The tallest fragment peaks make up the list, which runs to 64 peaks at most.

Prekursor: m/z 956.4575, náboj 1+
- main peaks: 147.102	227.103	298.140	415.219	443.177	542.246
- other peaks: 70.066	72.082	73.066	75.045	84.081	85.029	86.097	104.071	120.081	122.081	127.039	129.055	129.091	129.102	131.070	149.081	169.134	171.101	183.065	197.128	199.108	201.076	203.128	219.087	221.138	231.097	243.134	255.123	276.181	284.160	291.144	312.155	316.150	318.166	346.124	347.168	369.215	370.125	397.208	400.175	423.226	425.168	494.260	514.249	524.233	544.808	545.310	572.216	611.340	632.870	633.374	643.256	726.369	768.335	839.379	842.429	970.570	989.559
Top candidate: TEDPVPEAV
Estimated confidence: confident, 99%
Explained intensity: 66% | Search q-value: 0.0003 | Precursor neutral mass: 955.450 Da | Order taken from the database: T1-E2
Assigned peaks: 318.17: y3; 415.22: y4; 611.34: y6; 726.37: y7; 231.10: b2; 346.12: b3; 443.18: b4; 542.25: b5; 768.34: b7; 839.38: b8; 397.21: y4-H2O; 425.17: b4-H2O; 524.23: b5-H2O; 514.25: a5; 169.13: int(PV-CO); 197.13: int(PV); 199.11: int(PE-CO); 227.10: int(PE); 298.14: int(PEA); 312.16: int(DPV); 423.23: int(PVPE); 494.26: int(PVPEA); 70.07: immonium P; 72.08: immonium V

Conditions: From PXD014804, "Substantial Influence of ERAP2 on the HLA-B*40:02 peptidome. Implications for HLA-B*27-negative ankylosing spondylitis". The sample originates from Homo sapiens. The study asks how the aminopeptidase ERAP2 shapes the peptide repertoire presented by HLA-B*40:02, an MHC class I allele linked to ankylosing spondylitis. HLA-B*40:02-bound peptides from wild-type and CRISPR ERAP2-knockout C1R-B*40:02 transfectant cells were compared by label-free quantitative LC-MS/MS, with three independent preparations per cell line. The sample: strain: HMy2.C1R transfected with HLA-B*40:02; material: B lymphoblastoid cells; extract: HLA class I-bound peptides (W6/32 immunoaffinity, acid elution). There was no protease digestion in this experiment. Fragmentation was carried out by HCD, with Q Exactive as the instrument.